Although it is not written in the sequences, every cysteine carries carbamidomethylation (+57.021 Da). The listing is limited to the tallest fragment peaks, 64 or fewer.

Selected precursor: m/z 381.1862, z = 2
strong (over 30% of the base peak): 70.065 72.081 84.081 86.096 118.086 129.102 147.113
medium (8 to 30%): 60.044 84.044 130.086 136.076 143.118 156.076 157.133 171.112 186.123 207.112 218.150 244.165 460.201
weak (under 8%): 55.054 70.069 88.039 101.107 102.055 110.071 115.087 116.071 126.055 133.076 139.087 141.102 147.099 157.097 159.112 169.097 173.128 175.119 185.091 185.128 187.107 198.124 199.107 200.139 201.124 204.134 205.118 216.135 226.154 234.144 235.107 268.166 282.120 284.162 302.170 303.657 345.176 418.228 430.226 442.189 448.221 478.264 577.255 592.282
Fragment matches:
- 118.086: y1
- 205.118: y2
- 302.170: y3
- 216.135: b2
- 345.176: b3
- 460.201: b4
- 187.107: y2-H2O
- 284.162: y3-H2O
- 198.124: b2-H2O
- 199.107: b2-NH3
- 442.189: b4-H2O
- 60.044: a1
- 70.065: imm(P)
- 72.081: imm(V)
- 84.044: imm(E-H2O)
- 84.081: imm(K-NH3)
- 88.039: imm(D)
- 101.107: imm(K)
- 102.055: imm(E)
Peptide candidates:
#1 SKEDPSV	95%
Elemental formula: C31H52N8O14
Precursor error: -3.2 ppm
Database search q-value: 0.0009
Precursor neutral mass: 760.358 Da

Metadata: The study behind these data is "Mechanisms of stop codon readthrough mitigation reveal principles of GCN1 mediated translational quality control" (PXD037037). Species in the dataset: Caenorhabditis elegans and Homo sapiens. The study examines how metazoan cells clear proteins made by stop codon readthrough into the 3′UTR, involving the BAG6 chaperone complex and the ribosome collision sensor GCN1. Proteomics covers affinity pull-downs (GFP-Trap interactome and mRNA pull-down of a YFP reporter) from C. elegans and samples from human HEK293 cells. Proteolytic enzyme: trypsin. The fragmentation method was HCD, and the measurements were made on Q Exactive HF.